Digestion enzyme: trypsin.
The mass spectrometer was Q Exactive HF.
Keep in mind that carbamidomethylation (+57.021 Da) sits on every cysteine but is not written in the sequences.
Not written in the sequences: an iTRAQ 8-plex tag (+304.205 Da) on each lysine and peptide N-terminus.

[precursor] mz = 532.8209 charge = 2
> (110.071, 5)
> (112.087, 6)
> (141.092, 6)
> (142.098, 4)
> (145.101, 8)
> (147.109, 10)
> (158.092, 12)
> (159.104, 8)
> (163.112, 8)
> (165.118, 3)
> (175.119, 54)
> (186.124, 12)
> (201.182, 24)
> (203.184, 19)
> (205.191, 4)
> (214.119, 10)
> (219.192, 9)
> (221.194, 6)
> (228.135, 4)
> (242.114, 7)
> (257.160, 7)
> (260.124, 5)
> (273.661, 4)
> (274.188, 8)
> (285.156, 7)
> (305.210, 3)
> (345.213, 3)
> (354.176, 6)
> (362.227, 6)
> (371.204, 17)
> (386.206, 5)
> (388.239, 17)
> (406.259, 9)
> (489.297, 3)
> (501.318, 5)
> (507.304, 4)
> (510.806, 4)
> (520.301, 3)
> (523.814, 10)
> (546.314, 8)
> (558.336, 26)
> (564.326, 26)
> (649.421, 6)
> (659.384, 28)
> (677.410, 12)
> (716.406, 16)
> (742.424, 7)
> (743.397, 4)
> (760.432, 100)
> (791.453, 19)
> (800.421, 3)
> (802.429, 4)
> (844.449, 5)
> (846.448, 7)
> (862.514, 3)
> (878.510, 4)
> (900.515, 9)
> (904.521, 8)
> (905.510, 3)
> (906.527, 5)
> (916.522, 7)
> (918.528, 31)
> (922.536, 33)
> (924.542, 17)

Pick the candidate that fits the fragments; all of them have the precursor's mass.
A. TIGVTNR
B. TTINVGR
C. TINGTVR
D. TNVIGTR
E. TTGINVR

E, which is TTGINVR. Matched b and y ion counts: 3 for A, 5 for B, 5 for C, 4 for D and 10 for E.

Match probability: 99%
Explained peaks: 175.119 [y1] | 274.188 [y2] | 501.318 [y4] | 558.336 [y5] | 659.384 [y6] | 406.259 [b1] | 507.304 [b2] | 564.326 [b3] | 677.410 [b4] | 791.453 [b5] | 158.092 [y1-NH3] | 257.160 [y2-NH3] | 371.204 [y3-NH3] | 489.297 [b2-H2O] | 546.314 [b3-H2O] | 649.421 [a4] | 523.814 [precursor-H2O^2] | 285.156 [GIN internal] | 112.087 [imm. R-NH3] | 305.210 [tag ion]